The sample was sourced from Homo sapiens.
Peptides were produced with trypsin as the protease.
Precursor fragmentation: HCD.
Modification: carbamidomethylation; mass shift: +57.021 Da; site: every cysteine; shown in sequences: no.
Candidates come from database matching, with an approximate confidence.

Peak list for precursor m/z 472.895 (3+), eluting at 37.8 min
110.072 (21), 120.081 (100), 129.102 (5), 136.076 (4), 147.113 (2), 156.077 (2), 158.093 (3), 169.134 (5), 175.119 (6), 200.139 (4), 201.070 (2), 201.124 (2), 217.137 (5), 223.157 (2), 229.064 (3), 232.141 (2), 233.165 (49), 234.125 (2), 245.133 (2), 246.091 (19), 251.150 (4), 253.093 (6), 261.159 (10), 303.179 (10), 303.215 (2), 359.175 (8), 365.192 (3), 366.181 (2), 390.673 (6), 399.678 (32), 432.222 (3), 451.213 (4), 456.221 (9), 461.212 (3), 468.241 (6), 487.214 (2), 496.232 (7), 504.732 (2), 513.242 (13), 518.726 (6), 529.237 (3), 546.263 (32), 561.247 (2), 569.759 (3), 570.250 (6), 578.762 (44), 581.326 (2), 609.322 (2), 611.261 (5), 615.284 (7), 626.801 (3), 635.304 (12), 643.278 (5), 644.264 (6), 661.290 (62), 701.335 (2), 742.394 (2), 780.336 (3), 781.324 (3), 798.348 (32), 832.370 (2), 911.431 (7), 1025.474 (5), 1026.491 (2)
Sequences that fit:
  FLMNLHN(+0.98)NEAGR: 0.99
Modifications: deamidation on N7
Molecular formula: C60H93N19O19S
Calculated monoisotopic mass: 1415.6616 Da
Protein: Proto-oncogene Wnt-1 (WNT1, P04628)
Position in protein: 196-207
Observed mass: 1415.663 Da
Stretches of unproven order: none
Fragment annotation:
110.072 21 immonium H
120.081 100 immonium F
129.102 5 n/a
136.076 4 n/a
147.113 2 n/a
156.077 2 n/a
158.093 3 y1-NH3+
169.134 5 n/a
175.119 6 y1+
200.139 4 n/a
201.070 2 n/a
201.124 2 n/a
217.137 5 int. LM-CO
223.157 2 int. LH-CO
229.064 3 n/a
232.141 2 y2+
233.165 49 a2+
234.125 2 n/a
245.133 2 int. LM
246.091 19 int. MN
251.150 4 int. LH
253.093 6 int. HN(+0.98)
261.159 10 b2+
303.179 10 y3+
303.215 2 n/a
359.175 8 int. LMN
365.192 3 int. NLH
366.181 2 n/a
390.673 6 y7-H2O++
399.678 32 y7++
432.222 3 y4+
451.213 4 n/a
456.221 9 y8++
461.212 3 n/a
468.241 6 n/a
487.214 2 n/a
496.232 7 int. MNLH
504.732 2 y9-NH3++
513.242 13 y9++
518.726 6 n/a
529.237 3 y5-NH3+
546.263 32 y5+
561.247 2 n/a
569.759 3 y10-H2O++
570.250 6 y10-NH3++
578.762 44 y10++
581.326 2 n/a
609.322 2 n/a
611.261 5 n/a
615.284 7 n/a
626.801 3 n/a
635.304 12 y11++
643.278 5 y6-H2O+
644.264 6 y6-NH3+
661.290 62 y6+
701.335 2 n/a
742.394 2 n/a
780.336 3 y7-H2O+
781.324 3 y7-NH3+
798.348 32 y7+
832.370 2 n/a
911.431 7 y8+
1025.474 5 y9+
1026.491 2 n/a